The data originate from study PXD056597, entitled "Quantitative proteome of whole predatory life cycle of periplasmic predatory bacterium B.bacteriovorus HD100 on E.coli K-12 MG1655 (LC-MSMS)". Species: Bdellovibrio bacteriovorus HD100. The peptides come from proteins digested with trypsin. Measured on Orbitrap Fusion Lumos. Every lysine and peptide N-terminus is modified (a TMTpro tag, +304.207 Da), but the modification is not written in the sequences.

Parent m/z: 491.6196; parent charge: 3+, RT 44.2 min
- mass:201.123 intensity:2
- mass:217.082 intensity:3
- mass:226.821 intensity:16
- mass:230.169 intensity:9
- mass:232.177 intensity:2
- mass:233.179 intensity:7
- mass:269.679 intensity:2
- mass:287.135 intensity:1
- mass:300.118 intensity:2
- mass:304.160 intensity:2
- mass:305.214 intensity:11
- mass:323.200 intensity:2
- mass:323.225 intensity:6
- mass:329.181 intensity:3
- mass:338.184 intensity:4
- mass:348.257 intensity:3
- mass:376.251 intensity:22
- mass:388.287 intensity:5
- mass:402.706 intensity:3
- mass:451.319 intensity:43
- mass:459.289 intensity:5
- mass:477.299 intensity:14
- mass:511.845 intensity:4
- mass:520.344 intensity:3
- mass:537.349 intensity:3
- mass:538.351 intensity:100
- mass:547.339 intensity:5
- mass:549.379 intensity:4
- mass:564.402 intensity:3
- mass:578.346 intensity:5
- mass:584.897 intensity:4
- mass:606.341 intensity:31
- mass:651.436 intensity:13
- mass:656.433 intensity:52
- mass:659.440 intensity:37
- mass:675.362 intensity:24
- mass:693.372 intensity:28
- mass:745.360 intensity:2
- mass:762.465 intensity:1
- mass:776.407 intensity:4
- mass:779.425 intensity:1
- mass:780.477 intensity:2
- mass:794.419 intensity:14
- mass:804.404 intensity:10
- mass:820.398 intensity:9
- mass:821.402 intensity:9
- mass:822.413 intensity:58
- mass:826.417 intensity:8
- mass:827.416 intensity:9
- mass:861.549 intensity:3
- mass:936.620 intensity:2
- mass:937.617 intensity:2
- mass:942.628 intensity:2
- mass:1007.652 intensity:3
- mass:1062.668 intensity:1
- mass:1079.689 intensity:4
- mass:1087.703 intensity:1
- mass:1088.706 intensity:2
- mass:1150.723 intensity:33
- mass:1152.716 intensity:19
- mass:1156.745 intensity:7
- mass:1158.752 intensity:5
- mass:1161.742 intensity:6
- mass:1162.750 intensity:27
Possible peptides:
1) ATESEISK	confident
Modifications: only the fixed ones
Monoisotopic mass: 1471.8379 Da
Precursor mass error: -0.6 ppm
Share of listed intensity explained: 54%
Measured neutral mass: 1471.837 Da
Order not shown by the fragments: none
Peaks accounted for:
- mass:201.123 intensity:2 ion:internal-IS
- mass:217.082 intensity:3 ion:internal-ES
- mass:226.821 intensity:16 ion:none
- mass:230.169 intensity:9 ion:none
- mass:232.177 intensity:2 ion:none
- mass:233.179 intensity:7 ion:none
- mass:269.679 intensity:2 ion:y2 2+
- mass:287.135 intensity:1 ion:none
- mass:300.118 intensity:2 ion:none
- mass:304.160 intensity:2 ion:none
- mass:305.214 intensity:11 ion:intact tag
- mass:323.200 intensity:2 ion:none
- mass:323.225 intensity:6 ion:none
- mass:329.181 intensity:3 ion:none
- mass:338.184 intensity:4 ion:none
- mass:348.257 intensity:3 ion:a1
- mass:376.251 intensity:22 ion:b1
- mass:388.287 intensity:5 ion:none
- mass:402.706 intensity:3 ion:none
- mass:451.319 intensity:43 ion:y1
- mass:459.289 intensity:5 ion:b2-H2O
- mass:477.299 intensity:14 ion:b2
- mass:511.845 intensity:4 ion:none
- mass:520.344 intensity:3 ion:y2-H2O
- mass:537.349 intensity:3 ion:none
- mass:538.351 intensity:100 ion:y2
- mass:547.339 intensity:5 ion:none
- mass:549.379 intensity:4 ion:none
- mass:564.402 intensity:3 ion:none
- mass:578.346 intensity:5 ion:a3
- mass:584.897 intensity:4 ion:none
- mass:606.341 intensity:31 ion:b3
- mass:651.436 intensity:13 ion:y3
- mass:656.433 intensity:52 ion:none
- mass:659.440 intensity:37 ion:none
- mass:675.362 intensity:24 ion:b4-H2O
- mass:693.372 intensity:28 ion:b4
- mass:745.360 intensity:2 ion:none
- mass:762.465 intensity:1 ion:y4-H2O
- mass:776.407 intensity:4 ion:none
- mass:779.425 intensity:1 ion:none
- mass:780.477 intensity:2 ion:y4
- mass:794.419 intensity:14 ion:a5
- mass:804.404 intensity:10 ion:b5-H2O
- mass:820.398 intensity:9 ion:none
- mass:821.402 intensity:9 ion:none
- mass:822.413 intensity:58 ion:b5
- mass:826.417 intensity:8 ion:none
- mass:827.416 intensity:9 ion:none
- mass:861.549 intensity:3 ion:none
- mass:936.620 intensity:2 ion:none
- mass:937.617 intensity:2 ion:none
- mass:942.628 intensity:2 ion:none
- mass:1007.652 intensity:3 ion:none
- mass:1062.668 intensity:1 ion:none
- mass:1079.689 intensity:4 ion:none
- mass:1087.703 intensity:1 ion:none
- mass:1088.706 intensity:2 ion:none
- mass:1150.723 intensity:33 ion:none
- mass:1152.716 intensity:19 ion:none
- mass:1156.745 intensity:7 ion:none
- mass:1158.752 intensity:5 ion:none
- mass:1161.742 intensity:6 ion:none
- mass:1162.750 intensity:27 ion:none